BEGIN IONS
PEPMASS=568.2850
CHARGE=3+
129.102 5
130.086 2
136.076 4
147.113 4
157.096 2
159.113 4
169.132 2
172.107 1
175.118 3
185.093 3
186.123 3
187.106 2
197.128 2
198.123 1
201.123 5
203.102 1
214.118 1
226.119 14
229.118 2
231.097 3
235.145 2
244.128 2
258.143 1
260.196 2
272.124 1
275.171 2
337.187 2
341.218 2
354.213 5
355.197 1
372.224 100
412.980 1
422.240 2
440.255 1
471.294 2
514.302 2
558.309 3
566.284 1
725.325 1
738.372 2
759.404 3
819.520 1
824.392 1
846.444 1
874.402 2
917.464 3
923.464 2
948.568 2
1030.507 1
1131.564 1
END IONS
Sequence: VETEITDNKDHFVR
ID confidence: fair, 65%
Precursor neutral mass: 1701.833 Da
Annotation: y(1) 175.118, a(2) 201.123, b(2) 229.118, y(4) 558.309, y(9)^2+ 566.284, b(9) 1030.507, y(9) 1131.564

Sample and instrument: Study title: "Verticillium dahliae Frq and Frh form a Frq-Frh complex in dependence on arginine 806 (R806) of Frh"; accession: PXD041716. Source species: Verticillium dahliae JR2. Conditions of this sample: strain: JR2; material: mycelium; medium: simulated xylem medium; time: 2 days; extract: GFP pull-down eluate. The sample was digested using trypsin. Spectra were acquired on Q Exactive HF. The peak lists were processed by MaxQuant, which moves fragments of known charge to their 1+ m/z.